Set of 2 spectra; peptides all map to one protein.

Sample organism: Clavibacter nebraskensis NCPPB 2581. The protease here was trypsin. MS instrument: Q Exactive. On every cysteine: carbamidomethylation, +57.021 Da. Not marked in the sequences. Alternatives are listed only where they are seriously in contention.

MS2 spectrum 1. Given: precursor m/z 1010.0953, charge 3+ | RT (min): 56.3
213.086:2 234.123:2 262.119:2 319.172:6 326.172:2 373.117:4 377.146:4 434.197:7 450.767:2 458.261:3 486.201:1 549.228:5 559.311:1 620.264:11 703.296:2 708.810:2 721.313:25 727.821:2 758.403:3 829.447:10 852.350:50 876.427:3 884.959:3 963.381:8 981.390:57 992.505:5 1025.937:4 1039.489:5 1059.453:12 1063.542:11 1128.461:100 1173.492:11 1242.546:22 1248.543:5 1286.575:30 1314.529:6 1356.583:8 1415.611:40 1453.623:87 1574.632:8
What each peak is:
ion	m/z
y3 +GSR	319.17
y4 +D	434.20
y5 +D	549.23
y6 +A	620.26
y7 +T	721.31
y8 +M	852.35
y9 +E	981.39
y10 +F	1128.46
y12 +DL	1356.58
y13 +P	1453.62
b2 +NF	262.12
b3 +D	377.15
b9	1059.45
b11 +GG	1173.49
b12 +I	1286.58
b13 +E	1415.61
y7-H2O	703.30
y9-H2O	963.38
a2	234.12
int(PD)	213.09
int(PDL)	326.17
int(CPD)	373.12
int(CPDL)	486.20
Putative peptide: NFDYPDHGLGGIECPDLFEMTADDGSR (prob. 99%)

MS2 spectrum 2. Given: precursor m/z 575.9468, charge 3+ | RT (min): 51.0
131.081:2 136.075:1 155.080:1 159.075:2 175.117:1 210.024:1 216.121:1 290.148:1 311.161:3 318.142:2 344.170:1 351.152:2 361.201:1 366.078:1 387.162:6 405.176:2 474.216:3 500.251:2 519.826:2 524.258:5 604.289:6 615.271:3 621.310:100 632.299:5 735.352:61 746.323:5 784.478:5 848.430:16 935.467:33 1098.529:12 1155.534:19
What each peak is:
ion	m/z
y1 +R	175.12
y3 +YW	524.26
y4 +P	621.31
y4²⁺	311.16
y5 +N	735.35
y6 +L	848.43
y7 +S	935.47
y8 +Y	1098.53
b2 +SA	159.08
b5 +SDL	474.22
y2-NH3	344.17
y4-NH3	604.29
a2	131.08
int(PG)	155.08
int(PGY)	318.14
int(PGYS)	405.18
int(PGYSLN)	632.30
immonium Y	136.08
Putative peptide: SASDLPGYSLNPYWR (prob. 99%)

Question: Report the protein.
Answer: Levan fructotransferase (CMN_00371, A0AAI8ZFK5).

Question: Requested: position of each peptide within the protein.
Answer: NFDYPDHGLGGIECPDLFEMTADDGSR (229-255), SASDLPGYSLNPYWR (442-456).

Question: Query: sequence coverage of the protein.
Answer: The covered part amounts to 42 of 524 residues (8%).